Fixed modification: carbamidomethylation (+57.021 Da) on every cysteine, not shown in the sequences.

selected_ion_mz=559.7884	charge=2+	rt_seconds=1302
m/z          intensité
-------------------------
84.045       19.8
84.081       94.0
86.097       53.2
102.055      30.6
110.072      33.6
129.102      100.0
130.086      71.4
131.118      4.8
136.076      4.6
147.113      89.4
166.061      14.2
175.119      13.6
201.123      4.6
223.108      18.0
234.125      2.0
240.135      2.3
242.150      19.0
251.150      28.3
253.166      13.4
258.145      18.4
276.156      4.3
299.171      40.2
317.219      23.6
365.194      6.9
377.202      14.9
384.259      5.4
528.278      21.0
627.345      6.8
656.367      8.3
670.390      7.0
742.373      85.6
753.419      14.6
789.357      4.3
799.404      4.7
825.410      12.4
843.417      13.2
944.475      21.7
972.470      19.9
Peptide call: LREEVDTEK (99%)
Modifications: none; Monoisotopic mass: 1117.5615 Da; Precursor error: +0.7 ppm; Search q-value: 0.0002; Observed mass: 1117.562 Da; Residues the ladder does not order: L1-E4
Interpreted peaks: 84.045 imm E-H2O | 84.081 imm K-NH3 | 86.097 imm L/I | 102.055 imm E | 129.102 y1-H2O | 130.086 y1-NH3 | 147.113 y1 | 253.166 b2-NH3 | 258.145 y2-H2O | 276.156 y2 | 377.202 y3 | 528.278 b4 | 627.345 b5 | 742.373 b6 | 825.410 b7-H2O | 843.417 b7 | 944.475 a8 | 972.470 b8

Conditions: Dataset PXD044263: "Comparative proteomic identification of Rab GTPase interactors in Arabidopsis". Sample: Arabidopsis thaliana. Conditions of this sample: strain: Col-0; material: roots; treatment: naphthyl acetic acid; dose: 5 µM; time: 3 days after treatment (17 days growth); medium: 0.3x Murashige and Skoog, 1% sucrose, liquid; extract: anti-GFP co-immunoprecipitation of crosslinked microsomes. The proteins were cleaved with trypsin. Spectra from Q Exactive.